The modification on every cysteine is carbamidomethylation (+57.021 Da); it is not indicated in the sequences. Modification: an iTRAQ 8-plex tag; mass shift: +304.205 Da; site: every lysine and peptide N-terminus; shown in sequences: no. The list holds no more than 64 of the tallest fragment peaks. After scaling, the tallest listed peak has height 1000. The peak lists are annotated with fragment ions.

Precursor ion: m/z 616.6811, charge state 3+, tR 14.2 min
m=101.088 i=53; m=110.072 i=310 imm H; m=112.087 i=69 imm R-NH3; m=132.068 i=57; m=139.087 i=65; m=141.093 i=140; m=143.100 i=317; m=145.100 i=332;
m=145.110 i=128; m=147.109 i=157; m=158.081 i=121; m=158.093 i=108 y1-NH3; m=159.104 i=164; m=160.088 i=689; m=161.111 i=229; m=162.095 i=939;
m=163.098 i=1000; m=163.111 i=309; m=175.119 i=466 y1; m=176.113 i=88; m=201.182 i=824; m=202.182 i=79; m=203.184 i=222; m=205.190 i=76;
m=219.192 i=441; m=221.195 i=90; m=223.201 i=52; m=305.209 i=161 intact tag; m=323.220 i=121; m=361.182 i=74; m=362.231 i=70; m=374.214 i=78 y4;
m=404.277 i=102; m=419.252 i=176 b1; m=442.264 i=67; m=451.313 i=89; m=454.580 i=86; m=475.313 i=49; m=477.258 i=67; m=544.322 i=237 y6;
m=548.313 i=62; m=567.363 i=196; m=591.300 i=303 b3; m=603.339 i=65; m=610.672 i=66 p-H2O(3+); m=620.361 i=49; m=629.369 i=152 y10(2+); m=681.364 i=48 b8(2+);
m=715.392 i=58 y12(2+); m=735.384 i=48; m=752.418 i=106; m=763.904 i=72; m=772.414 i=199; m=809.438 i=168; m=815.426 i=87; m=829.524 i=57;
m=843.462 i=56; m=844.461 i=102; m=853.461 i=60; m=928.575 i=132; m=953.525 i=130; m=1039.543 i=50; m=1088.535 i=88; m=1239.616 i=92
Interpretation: NGDKGH[+15.9949]AGLAGAR (prob. 0.45); alternatively other (prob. 0.55)
Observed mass: 1847.021 Da

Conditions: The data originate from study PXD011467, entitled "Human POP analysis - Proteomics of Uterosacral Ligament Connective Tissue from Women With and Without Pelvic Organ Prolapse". Biological source: Homo sapiens. Sample conditions: material: uterosacral ligament connective tissue. The digest was prepared with trypsin. Measured on Q Exactive.